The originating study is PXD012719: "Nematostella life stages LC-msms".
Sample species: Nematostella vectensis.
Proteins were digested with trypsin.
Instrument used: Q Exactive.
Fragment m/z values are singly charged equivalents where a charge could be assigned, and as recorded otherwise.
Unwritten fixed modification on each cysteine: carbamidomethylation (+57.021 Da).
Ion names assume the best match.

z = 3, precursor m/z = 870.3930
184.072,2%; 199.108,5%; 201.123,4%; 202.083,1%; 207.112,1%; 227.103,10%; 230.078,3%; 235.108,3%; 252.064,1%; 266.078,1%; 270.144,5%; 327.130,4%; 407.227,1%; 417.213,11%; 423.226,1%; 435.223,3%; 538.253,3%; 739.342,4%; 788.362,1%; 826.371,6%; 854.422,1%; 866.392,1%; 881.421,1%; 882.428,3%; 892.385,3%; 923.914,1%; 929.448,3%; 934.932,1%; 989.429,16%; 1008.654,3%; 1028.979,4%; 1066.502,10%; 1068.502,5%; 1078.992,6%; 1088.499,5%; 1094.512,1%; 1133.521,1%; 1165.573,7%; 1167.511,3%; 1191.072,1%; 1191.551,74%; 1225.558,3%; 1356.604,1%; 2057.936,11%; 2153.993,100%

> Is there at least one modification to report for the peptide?
No, nothing to report.

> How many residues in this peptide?
23 residues in total.

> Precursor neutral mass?
Neutral mass = 3 × (m/z − 1.00728) = 2608.157 Da.

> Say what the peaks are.
739.342  y7
826.371  y8
989.429  y9
1088.499  y10
1225.558  y11
1356.604  y12
866.392  y15++
923.914  y16++
1028.979  y18++
2153.993  y19
230.078  b2
327.130  b3
1068.502  y19-H2O++
1133.521  y20-NH3++
202.083  a2
199.108  PE-CO internal
207.112  YA-CO internal
227.103  PE internal
235.108  YA internal
423.226  PPLD internal
538.253  PPLDD internal

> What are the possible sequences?
NDPEPPLDDLFMHVYSGGTYADR
Match confidence: 99%